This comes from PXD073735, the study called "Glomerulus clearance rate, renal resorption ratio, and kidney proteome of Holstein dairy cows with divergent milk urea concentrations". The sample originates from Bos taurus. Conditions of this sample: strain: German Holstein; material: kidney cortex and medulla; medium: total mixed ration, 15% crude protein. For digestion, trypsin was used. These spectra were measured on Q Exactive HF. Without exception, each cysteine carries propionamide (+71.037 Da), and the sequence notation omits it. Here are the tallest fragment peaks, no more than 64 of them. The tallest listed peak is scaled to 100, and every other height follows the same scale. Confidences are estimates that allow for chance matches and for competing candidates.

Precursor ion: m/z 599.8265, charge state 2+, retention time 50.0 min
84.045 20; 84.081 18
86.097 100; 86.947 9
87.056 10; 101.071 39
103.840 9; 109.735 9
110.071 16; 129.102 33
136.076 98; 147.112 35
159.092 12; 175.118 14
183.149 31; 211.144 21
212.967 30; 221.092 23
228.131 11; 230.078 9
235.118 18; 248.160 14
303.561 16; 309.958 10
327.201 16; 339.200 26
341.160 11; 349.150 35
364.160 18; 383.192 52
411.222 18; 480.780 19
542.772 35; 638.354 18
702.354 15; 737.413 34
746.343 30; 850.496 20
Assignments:
84.045	immonium Q-NH3
84.081	immonium K-NH3
86.097	immonium L/I
87.056	immonium N
101.071	immonium Q
129.102	y1-H2O
136.076	immonium Y
147.112	y1
221.092	b2
248.160	y2
327.201	int(LVN)
349.150	b3
411.222	y3
480.780	y8-H2O(2+)
638.354	y5
737.413	y6
850.496	y7
Candidate sequences: {"YGQLVNIYTK": 0.99}
Modified residues: none
Elemental formula: C56H87N13O16
Share of listed intensity explained: 58%
Source protein: Huntingtin-interacting protein 1-related protein (HIP1R, A0AAA9TRR7)
Residues: 233-242
Organism: Bos taurus
Observed mass: 1197.638 Da